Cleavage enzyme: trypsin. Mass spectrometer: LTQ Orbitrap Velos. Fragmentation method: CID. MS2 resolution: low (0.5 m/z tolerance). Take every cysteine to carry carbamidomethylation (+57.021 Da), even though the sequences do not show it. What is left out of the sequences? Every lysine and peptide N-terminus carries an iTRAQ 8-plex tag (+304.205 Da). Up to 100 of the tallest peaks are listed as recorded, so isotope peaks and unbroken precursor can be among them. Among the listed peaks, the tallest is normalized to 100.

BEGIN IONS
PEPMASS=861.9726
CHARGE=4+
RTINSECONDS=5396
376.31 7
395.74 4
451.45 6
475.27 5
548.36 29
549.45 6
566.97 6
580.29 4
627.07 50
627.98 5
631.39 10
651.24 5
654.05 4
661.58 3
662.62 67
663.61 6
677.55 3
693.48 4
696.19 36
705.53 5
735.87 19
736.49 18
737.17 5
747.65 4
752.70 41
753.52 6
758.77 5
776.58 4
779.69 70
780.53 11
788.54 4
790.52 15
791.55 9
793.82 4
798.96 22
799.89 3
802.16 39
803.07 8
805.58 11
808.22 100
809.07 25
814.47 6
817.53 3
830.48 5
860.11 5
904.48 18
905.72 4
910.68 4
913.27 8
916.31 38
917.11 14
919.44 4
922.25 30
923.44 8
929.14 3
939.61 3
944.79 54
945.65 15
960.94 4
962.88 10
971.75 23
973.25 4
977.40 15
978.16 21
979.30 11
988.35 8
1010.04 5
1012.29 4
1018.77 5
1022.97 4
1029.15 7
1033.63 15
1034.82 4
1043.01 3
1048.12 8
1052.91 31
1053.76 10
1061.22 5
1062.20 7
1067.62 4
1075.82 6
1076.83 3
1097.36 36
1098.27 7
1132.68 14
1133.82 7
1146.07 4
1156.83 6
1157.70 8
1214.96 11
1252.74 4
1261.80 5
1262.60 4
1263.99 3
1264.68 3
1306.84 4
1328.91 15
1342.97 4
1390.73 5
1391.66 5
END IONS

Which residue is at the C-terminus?
Lysine, written K.

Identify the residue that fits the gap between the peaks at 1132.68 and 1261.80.
The gap comes to 129.12. The residue that fits is glutamate (E), residue mass 129.04.

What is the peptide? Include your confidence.
AAGTTVVEVEEIVDIGSFAPEDIHIPK
Match confidence: 0.99

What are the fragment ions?
376.31: b1 | 451.45: y1 | 548.36: y2 | 549.45: y2 13C | 627.07: y8^2+ | 631.39: b10^2+ | 661.58: y3 | 662.62: y9^2+ | 735.87: y10^2+ | 752.70: b12^2+ | 779.69: y11^2+ | 802.16: b13^2+ | 805.58: b6 | 808.22: y12^2+ | 904.48: b7 | 916.31: b15^2+ | 922.25: y14^2+ | 944.79: b16^2+ | 971.75: y15^2+ | 988.35: b17^2+ | 1033.63: b8 | 1034.82: b8 13C | 1052.91: b18-H2O^2+ | 1097.36: b19^2+ | 1132.68: b9 | 1133.82: b9 13C | 1252.74: y8 | 1261.80: b10 | 1390.73: b11

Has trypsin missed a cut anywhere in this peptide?
No missed sites.

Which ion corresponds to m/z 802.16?
At m/z 802.16: b13^2+, corresponding to the first 13 residues (AAGTTVVEVEEIV), charge 2+.

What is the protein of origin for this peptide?
Succinyl-CoA:3-ketoacid coenzyme A transferase 1, mitochondrial (Oxct1, B2GV06, Rattus norvegicus), residues 237 to 263.

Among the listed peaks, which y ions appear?
y1, y2, y3, y8, y9, y10, y11, y12, y14 and y15.